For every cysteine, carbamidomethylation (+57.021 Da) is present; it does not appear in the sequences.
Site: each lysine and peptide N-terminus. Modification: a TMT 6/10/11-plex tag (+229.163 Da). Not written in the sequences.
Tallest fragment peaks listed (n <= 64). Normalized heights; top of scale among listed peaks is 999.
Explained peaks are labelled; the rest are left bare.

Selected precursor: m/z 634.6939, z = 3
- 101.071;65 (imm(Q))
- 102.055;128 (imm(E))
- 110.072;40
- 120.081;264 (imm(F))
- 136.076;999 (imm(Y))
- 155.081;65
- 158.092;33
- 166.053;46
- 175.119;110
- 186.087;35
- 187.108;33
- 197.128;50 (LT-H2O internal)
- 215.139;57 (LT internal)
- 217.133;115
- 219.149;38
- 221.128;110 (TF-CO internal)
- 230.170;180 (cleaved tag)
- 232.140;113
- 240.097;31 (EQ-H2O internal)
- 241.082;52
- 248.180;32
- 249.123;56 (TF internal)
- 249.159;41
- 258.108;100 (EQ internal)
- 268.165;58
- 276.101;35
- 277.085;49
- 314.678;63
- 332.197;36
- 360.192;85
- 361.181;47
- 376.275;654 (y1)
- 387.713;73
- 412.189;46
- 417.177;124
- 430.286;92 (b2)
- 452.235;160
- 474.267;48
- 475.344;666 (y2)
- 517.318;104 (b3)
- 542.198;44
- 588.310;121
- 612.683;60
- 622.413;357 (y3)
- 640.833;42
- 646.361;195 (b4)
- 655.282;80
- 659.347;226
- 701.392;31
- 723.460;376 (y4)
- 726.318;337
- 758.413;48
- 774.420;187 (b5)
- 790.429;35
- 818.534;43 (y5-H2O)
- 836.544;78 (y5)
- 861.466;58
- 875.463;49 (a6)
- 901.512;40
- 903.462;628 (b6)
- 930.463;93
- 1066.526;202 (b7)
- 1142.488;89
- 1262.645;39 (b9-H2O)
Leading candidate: SISEQEYLTFVK
Est. probability: 99%
Modified residues: only the fixed ones
Monoisotopic mass: 1901.0552 Da
Precursor mass error: +2.5 ppm
Backbone bonds with an ion: 10 of 11
Source protein: Efflux RND transporter periplasmic adaptor subunit (DQK91_15645, A0A6P1ZHR5)
Residues: 231-242
Species: Oceanidesulfovibrio marinus
Precursor neutral mass: 1901.060 Da
Cleavage: one end was not made by the enzyme

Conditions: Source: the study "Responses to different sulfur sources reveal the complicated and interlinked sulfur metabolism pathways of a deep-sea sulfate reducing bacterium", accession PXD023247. The specimen is from Oceanidesulfovibrio marinus. Sample details: run type: fraction series; strain: CS1; material: cells. The protein sample was treated with trypsin for digestion. The measurements used Q Exactive Plus as the mass spectrometer and HCD for fragmentation.